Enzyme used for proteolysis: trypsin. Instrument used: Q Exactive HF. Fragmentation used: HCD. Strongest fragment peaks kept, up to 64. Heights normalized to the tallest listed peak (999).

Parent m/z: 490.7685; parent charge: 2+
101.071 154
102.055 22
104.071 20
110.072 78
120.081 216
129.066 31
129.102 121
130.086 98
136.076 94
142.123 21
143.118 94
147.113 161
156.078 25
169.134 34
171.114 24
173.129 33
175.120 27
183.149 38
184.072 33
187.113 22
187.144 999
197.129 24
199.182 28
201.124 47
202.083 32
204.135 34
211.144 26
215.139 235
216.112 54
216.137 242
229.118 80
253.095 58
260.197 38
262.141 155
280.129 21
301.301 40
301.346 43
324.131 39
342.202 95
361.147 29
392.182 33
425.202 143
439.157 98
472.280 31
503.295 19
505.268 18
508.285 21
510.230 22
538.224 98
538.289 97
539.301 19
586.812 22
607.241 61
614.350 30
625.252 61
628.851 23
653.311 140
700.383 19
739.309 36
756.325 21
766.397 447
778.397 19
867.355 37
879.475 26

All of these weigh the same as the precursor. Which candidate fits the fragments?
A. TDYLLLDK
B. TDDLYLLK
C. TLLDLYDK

Choice C, TLLDLYDK. Looking at matched b and y ions, we get 3 for A, 3 for B and 8 for C.

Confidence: 99%
What each peak is:
147.113: y1
262.141: y2
425.202: y3
538.289: y4
653.311: y5
766.397: y6
879.475: y7
215.139: b2
129.102: y1-H2O
130.086: y1-NH3
197.129: b2-H2O
187.144: a2
201.124: LD-CO internal
229.118: LD internal
342.202: LLD internal
392.182: DLY internal
505.268: LDLY internal
136.076: imm. Y